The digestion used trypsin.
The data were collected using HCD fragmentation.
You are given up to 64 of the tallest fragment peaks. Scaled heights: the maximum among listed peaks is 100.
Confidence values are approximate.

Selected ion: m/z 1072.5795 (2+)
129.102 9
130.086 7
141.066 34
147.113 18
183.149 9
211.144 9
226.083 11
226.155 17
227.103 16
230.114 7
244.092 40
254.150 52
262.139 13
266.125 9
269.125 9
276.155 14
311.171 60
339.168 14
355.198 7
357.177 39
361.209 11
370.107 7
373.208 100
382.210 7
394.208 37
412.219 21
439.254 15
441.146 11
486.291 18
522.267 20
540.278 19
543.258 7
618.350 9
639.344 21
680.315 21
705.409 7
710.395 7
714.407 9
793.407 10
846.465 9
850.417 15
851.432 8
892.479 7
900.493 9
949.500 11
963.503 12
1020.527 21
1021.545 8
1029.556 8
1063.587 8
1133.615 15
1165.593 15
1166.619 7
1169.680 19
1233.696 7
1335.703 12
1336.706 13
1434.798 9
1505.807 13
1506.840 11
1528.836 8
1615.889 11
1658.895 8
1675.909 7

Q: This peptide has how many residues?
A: Length: 19 residues.

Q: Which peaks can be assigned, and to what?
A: y1 147.113 | y2 276.155 | y3 373.208 | y4 486.291 | y6 714.407 | y7 900.493 | y9 1165.593 | y11 1335.703 | y13 1505.807 | b1 141.066 | b2 254.150 | b3 311.171 | b4 412.219 | b5 540.278 | b6 639.344 | y1-H2O 129.102 | y1-NH3 130.086 | y3-H2O 355.198 | b4-H2O 394.208 | b5-H2O 522.267 | a2 226.155 | internal IP-CO 183.149 | internal IP 211.144 | internal PE 227.103 | internal TQ 230.114 | internal HQ 266.125 | internal LDIP 439.254 | internal QWLD 543.258 | y11 M+1 1336.706

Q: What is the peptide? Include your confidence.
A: [Carbamyl]-PLGTQVAVAVHQWLDIPEK
Chance of being right: 0.99

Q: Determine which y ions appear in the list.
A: y1, y2, y3, y4, y6, y7, y9, y11 and y13.

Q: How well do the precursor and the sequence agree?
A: Calculated m/z: 1072.5786; error: +0.9 ppm.

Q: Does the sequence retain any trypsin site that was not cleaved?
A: No.

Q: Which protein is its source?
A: Selenide, water dikinase 1 (SEPHS1, P49903), residues 202 to 220.